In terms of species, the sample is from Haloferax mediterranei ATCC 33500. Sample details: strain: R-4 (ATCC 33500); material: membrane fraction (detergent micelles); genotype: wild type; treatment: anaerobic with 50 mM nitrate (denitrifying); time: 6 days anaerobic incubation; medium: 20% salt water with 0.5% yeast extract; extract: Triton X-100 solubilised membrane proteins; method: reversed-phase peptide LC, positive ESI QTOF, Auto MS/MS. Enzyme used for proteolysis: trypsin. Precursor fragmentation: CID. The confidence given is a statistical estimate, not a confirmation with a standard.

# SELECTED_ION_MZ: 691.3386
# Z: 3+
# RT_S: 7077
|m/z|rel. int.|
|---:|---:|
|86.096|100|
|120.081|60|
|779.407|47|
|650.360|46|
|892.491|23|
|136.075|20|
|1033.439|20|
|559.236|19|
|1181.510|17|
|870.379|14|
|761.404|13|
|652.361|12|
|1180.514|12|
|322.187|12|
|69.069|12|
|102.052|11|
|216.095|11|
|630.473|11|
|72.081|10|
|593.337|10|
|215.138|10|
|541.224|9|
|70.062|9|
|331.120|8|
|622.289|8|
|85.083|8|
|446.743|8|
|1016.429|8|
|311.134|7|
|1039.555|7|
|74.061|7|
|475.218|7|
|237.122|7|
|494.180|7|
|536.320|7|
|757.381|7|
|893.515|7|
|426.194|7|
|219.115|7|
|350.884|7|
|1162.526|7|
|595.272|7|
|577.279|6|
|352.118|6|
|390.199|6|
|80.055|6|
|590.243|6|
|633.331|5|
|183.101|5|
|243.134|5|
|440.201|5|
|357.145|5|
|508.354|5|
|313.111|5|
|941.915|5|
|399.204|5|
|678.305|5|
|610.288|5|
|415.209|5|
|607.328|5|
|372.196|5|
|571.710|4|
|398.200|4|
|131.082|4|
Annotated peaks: immonium P = 70.06, immonium V = 72.08, immonium T = 74.06, immonium L/I = 86.10, immonium F = 120.08, immonium Y = 136.08, internal TL = 215.14, b3 = 216.10, internal IE = 243.13, b4-H2O = 313.11, y2 = 322.19, b4 = 331.12, y7²⁺ = 390.20, b5-H2O = 426.19, y8²⁺ = 446.74, internal PVDY = 475.22, y4 = 536.32, b6-H2O = 541.22, b6 = 559.24, y5 = 593.34, internal PVDYF = 622.29, y6-NH3 = 633.33, y6 = 650.36, y13²⁺ = 757.38, y7-H2O = 761.40, y7 = 779.41, b9 = 870.38, y8 = 892.49, b10 = 1033.44, y9 = 1039.56, b11-H2O = 1162.53, b11 = 1180.51, b11 13C = 1181.51
Shortlist:
* SGADLDPVDYFIEGGTLFR - 99%
Modified residues: none
Calculated mass: 2070.9898 Da
Neutral mass: 2070.994 Da
Order taken from the database: S1-A3, L5-D6, P7-D9, T16-L17, F18-R19